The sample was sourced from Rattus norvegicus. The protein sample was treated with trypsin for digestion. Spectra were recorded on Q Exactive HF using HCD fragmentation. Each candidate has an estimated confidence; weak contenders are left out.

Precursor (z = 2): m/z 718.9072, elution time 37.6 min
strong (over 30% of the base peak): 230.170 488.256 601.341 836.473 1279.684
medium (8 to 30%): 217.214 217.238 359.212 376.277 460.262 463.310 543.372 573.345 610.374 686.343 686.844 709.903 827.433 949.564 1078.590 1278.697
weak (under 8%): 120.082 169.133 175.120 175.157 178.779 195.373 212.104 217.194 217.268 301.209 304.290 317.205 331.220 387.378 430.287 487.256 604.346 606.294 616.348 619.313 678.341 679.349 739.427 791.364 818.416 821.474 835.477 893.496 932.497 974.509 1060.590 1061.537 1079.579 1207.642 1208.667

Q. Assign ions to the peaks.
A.
* 376.277 = y1 +K(tmt)
* 463.310 = y2 +S
* 610.374 = y3 +F
* 739.427 = y4 +E
* 836.473 = y5 +P
* 949.564 = y6 +I
* 1078.590 = y7 +E
* 359.212 = b1 +(tmt)-E
* 488.256 = b2 +E
* 601.341 = b3 +I
* 827.433 = b5 +PE
* 974.509 = b6 +F
* 1061.537 = b7 +S
* 1060.590 = y7-H2O
* 331.220 = a1
* 460.262 = a2
* 573.345 = a3
* 709.903 = prec-H2O^2
* 487.256 = int(IPEF)
* 120.082 = F immonium
* 230.170 = whole tag

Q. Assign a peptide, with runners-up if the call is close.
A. {"(tmt)-EEIPEFSK(tmt)": "confident, 99%"}

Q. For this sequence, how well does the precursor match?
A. Calculated m/z 718.9055 implies an error of +2.4 ppm.

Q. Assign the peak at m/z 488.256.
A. mz=488.256; ion=b2; description=the first 2 residues (EE), charge 1+

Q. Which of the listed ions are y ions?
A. y1, y2, y3, y4, y5, y6 and y7.

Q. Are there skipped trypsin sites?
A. Zero.